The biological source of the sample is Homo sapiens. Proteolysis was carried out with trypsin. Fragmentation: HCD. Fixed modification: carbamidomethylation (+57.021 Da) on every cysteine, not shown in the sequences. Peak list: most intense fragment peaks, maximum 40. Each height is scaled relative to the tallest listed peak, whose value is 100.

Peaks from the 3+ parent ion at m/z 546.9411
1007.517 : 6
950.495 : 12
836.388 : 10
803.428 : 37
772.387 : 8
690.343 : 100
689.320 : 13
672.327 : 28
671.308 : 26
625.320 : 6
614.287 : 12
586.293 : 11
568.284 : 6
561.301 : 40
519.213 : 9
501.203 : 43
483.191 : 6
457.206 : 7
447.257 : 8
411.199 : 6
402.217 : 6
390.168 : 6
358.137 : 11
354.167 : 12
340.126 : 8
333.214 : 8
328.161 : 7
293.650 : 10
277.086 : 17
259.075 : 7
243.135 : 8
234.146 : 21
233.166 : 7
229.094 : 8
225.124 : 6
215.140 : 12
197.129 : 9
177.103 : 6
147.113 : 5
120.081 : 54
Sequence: ELEM(ox)IGFIENNVSK
Est. probability: 99%
Mods: oxidation on M4
Chemical formula: C71H115N17O25S
Precursor error: +2.7 ppm
Intensity explained: 90%
Backbone bonds with an ion: 11 of 13
Protein match: Pachytene checkpoint protein 2 homolog (TRIP13, Q15645)
Residues: 355-368
Taxon: Homo sapiens
Observed mass: 1637.801 Da
Residues the ladder does not order: E1-L2, E3-M4
Peak annotations: 120.081 immonium F | 147.113 y1 | 215.140 a2 | 225.124 b2-H2O | 229.094 internal-NN | 234.146 y2 | 243.135 b2 | 259.075 internal-EM(ox)-H2O | 277.086 internal-EM(ox) | 328.161 internal-NNV | 333.214 y3 | 340.126 internal-ENN-H2O | 354.167 b3-H2O | 358.137 internal-ENN | 390.168 internal-LEM(ox) | 402.217 y7++ | 447.257 y4 | 457.206 internal-ENNV | 501.203 b4-H2O | 519.213 b4 | 561.301 y5 | 614.287 b5-H2O | 625.320 y11-H2O++ | 671.308 b6-H2O | 672.327 y6-H2O | 689.320 b6 | 690.343 y6 | 772.387 b7-CH4SO | 803.428 y7 | 836.388 b7 | 950.495 y8 | 1007.517 y9